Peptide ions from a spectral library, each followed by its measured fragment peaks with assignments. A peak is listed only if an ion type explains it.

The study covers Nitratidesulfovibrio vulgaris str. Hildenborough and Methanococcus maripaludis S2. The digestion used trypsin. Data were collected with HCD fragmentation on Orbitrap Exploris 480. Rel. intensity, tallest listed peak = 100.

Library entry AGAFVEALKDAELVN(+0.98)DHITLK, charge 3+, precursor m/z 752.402
101.07 17 a2+
102.06 25 immonium E
110.07 26 immonium H
120.08 94 immonium F
129.07 26 b2+
129.10 94 y1-H2O+
130.09 21 y1-NH3+
147.11 39 y1+
200.10 58 b3+
215.14 20 internal IT
276.14 17 internal GAF
300.16 20 internal VEA
319.18 41 a4+
347.17 35 b4+
361.25 27 y3+
418.24 20 a5+
446.24 16 b5+
470.76 17 y8++
611.39 24 y5+
686.04 16 y18+++
726.41 22 y6+
746.74 15 precursor-NH3+++
748.91 31 y13++
805.45 28 y14++
823.43 14 y7-H2O+
840.97 32 y15++
841.45 100 y7+
891.45 14 b17++
896.49 26 y16-H2O++
905.48 83 y16++
940.51 67 y8+
955.02 87 y17++
1028.55 34 y18++
1053.60 32 y9+
1064.06 14 y19++
1073.57 16 b11+
1202.61 36 b12+
1368.70 27 y12+
Posterior probability: 99%

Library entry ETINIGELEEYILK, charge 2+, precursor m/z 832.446
102.06 3 a1+
129.10 6 y1-H2O+
130.09 2 y1-NH3+
136.08 3 immonium Y
147.11 5 y1+
200.14 9 internal IN-CO
203.10 5 a2+
213.09 16 b2-H2O+
228.13 20 internal IN
231.10 13 b2+
243.14 2 internal EL
260.20 9 y2+
300.16 2 internal IGE
326.17 16 b3-H2O+
329.18 3 internal TIN
344.18 5 b3+
373.28 6 y3+
430.23 2 a4+
440.21 17 b4-H2O+
441.20 6 b4-NH3+
458.23 18 b4+
535.24 3 internal LEEY
536.35 9 y4+
543.32 4 a5+
553.30 12 b5-H2O+
571.31 8 b5+
665.39 7 y5+
794.43 11 y6+
907.52 16 y7+
1018.55 2 y8-H2O+
1036.56 11 y8+
1075.56 4 y9-H2O+
1093.58 100 y9+
1206.66 20 y10+
1303.68 3 y11-NH3+
1320.71 25 y11+
1433.79 3 y12+
Posterior probability: 99%

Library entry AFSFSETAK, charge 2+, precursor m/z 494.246
120.08 74 immonium F
129.10 24 y1-H2O+
130.09 7 y1-NH3+
147.11 7 y1+
191.12 72 a2+
207.11 9 internal FS-CO
218.15 4 y2+
219.11 21 b2+
235.11 5 internal FS
288.13 3 b3-H2O+
306.14 4 b3+
319.20 10 y3+
376.19 9 y7-H2O++
448.24 5 y4+
449.72 5 y8-H2O++
535.27 25 y5+
682.34 25 y6+
751.37 8 y7-H2O+
769.37 100 y7+
916.45 4 y8+
Posterior probability: 99%